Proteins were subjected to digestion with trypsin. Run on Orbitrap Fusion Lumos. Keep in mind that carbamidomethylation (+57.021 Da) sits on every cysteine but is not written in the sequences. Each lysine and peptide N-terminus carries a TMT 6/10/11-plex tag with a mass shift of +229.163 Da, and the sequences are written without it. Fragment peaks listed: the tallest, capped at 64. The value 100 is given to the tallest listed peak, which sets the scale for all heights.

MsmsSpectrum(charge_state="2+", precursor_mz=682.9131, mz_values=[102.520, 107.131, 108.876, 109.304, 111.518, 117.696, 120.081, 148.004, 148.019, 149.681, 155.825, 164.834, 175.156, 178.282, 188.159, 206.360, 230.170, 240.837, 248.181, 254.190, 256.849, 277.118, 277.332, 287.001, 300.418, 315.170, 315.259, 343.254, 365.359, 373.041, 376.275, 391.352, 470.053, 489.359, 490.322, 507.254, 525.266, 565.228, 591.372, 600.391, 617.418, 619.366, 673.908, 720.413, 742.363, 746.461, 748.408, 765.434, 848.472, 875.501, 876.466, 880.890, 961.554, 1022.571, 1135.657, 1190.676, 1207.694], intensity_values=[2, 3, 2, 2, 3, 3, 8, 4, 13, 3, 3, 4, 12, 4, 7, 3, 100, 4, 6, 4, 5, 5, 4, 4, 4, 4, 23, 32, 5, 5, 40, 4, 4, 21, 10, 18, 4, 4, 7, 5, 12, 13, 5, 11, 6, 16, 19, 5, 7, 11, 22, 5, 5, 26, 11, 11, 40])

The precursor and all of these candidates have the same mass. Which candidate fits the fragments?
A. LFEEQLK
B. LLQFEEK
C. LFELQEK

(A)
b and y ions matched to peaks: 11 for A, 3 for B and 7 for C.

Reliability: very strong
Explained peaks: {"120.081": "imm F", "230.170": "intact tag", "277.118": "internal-FE", "315.259": "a1", "343.254": "b1", "376.275": "y1", "489.359": "y2", "490.322": "b2", "591.372": "a3", "600.391": "y3-NH3", "617.418": "y3", "619.366": "b3", "673.908": "p-H2O 2+", "720.413": "a4", "746.461": "y4", "748.408": "b4", "848.472": "a5", "875.501": "y5", "876.466": "b5", "1022.571": "y6"}